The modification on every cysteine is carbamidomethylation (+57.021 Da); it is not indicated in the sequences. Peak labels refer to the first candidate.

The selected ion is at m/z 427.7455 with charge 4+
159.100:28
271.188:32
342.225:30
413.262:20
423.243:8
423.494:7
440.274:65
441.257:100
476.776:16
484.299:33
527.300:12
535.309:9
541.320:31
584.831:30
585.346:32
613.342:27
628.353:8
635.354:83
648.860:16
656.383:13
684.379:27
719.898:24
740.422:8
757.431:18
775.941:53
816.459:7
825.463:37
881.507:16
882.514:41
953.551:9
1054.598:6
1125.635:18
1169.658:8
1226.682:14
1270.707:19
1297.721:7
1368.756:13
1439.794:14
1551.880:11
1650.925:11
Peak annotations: 159.100 z1 +R; 440.274 z4 +LPA; 541.320 z5 +T; 628.353 z6 +S; 881.507 z8 +RP; 441.257 z8^2; 476.776 z9^2 +A; 527.300 z10^2 +T; 613.342 z12^2 +TA; 648.860 z13^2 +A; 684.379 z14^2 +A; 719.898 z15^2 +A; 271.188 c2 +RP; 342.225 c3 +A; 413.262 c4 +A; 484.299 c5 +A; 585.346 c6 +T; 656.383 c7 +A; 757.431 c8 +T; 584.831 c12^2; 635.354 c13^2 +T; 740.422 c15^2 +LP; 775.941 c16^2 +A; 882.514 z8+1; 953.551 z9+1; 1054.598 z10+1; 1125.635 z11+1; 1226.682 z12+1; 1297.721 z13+1; 1368.756 z14+1; 1439.794 z15+1
Suggested sequence: RPAAATATARPSTLPAR
Confidence in the match: high
PTMs: none | Calculated monoisotopic mass: 1706.9540 Da | Explained intensity: 88% | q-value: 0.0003 | Protein: Microtubule-associated protein 4 (Map4, P27546) | Position in protein: 726-742 | Organism: Mus musculus | Neutral mass: 1706.953 Da | Residues whose order the peaks leave open: R1-P2, R10-P11, L14-P15

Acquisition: The sample was sourced from Mus musculus. Cleaved with trypsin. Instrument = LTQ Orbitrap; fragmentation = ETD.